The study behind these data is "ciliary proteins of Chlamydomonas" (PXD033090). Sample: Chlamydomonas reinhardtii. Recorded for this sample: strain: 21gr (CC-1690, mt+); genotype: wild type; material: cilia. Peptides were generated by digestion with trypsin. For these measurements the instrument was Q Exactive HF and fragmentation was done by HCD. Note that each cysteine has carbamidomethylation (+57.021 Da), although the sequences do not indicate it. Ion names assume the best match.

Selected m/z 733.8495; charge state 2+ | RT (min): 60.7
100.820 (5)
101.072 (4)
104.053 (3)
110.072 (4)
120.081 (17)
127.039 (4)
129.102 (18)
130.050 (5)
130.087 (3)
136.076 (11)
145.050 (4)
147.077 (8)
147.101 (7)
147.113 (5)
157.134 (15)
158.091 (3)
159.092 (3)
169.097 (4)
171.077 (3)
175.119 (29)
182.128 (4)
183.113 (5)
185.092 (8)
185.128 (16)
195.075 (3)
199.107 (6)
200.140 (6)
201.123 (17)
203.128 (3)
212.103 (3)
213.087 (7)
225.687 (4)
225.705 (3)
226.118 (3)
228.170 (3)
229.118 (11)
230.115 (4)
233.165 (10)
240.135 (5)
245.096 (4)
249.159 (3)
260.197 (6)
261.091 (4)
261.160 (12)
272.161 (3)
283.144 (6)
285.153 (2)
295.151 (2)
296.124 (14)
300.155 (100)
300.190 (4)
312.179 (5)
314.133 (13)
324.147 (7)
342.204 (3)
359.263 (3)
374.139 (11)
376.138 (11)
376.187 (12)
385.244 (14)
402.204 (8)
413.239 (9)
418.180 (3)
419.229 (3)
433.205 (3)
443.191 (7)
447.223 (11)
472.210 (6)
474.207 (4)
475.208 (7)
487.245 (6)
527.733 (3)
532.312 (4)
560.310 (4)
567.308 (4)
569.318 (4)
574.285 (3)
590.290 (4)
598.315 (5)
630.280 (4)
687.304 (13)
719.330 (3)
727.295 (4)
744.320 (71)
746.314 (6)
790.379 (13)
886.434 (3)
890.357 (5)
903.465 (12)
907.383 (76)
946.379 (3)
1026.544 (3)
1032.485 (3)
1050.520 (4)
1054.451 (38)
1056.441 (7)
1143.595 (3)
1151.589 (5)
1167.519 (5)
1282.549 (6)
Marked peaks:
110.072 → Imm-H
120.081 → Imm-F
136.076 → Imm-Y
157.134 → a2
158.091 → y1-NH3
175.119 → y1
185.128 → b2
201.123 → int. DL-CO
229.118 → int. DL
233.165 → int. LF-CO
261.160 → int. LF
272.161 → a3
295.151 → y2-NH3
300.155 → b3
312.179 → y2
376.187 → int. DLF
385.244 → a4
413.239 → b4
447.223 → int. ADLF
472.210 → y3
527.733 → y9 2+
532.312 → a5
560.310 → b5
630.280 → y5
687.304 → y6
727.295 → y7-NH3
744.320 → y7
890.357 → y8-NH3
907.383 → y8
1054.451 → y9
1167.519 → y10
1282.549 → y11
Possible peptides: {"LADLFYGGGTCHR": "firm, 99%"}
Molecular formula: C64H95N19O19S | Calculated mass: 1465.6772 Da | Error: +4.9 ppm | Cleavages seen: 10 of 12